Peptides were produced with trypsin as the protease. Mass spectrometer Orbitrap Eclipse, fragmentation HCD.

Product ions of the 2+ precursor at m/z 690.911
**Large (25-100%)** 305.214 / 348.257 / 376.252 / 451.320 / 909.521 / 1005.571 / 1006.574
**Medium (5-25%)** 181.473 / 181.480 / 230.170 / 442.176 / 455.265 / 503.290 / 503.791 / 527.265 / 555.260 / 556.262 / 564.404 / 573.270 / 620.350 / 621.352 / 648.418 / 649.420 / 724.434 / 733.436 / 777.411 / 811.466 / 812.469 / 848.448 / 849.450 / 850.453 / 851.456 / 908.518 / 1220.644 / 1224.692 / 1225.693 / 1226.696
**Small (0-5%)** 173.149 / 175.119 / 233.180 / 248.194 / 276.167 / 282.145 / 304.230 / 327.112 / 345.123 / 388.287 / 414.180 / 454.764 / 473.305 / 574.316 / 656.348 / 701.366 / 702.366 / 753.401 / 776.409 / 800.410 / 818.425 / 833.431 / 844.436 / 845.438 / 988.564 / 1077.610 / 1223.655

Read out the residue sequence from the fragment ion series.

The 2+ precursor at m/z 690.911 corresponds to a neutral mass of 1379.807 Da.

Take water plus a proton (19.018) as the start and read the y series from the C-terminus:
y1 451.320: +432.302 = K(+304.21)
y2 564.404: +113.084 = L/I
y3 724.434: +160.030 = C(+57.02)
y4 811.466: +87.032 = S
y5 908.518: +97.052 = P
y6 1005.571: +97.053 = P
Last y -> MH+ (whole peptide): 375.24 = A with the terminal +304.21

b series from the N-terminal end, starting value H+ (1.007):
b1 376.252: +375.245 = A with the terminal +304.21
b2 473.305: +97.053 = P

The matching peptide is (+304.21)-APPSC(+57.02)IK(+304.21); 1379.809 Da is its calculated mass. The masses do not tell L from I, so that choice is not read from the ladders.

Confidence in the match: near certain, 99%
Peak identities: y1 (451.320), y2 (564.404), y3 (724.434), y4 (811.466), y5 (908.518), y5^2 (454.764), y6 (1005.571), y6^2 (503.290), b1 (376.252), b2 (473.305), a1 (348.257), PPS internal (282.145), PSC(+57.02)-H2O internal (327.112), PSC(+57.02) internal (345.123), PPSC(+57.02) internal (442.176), PPSC(+57.02)I internal (555.260), intact tag (305.214)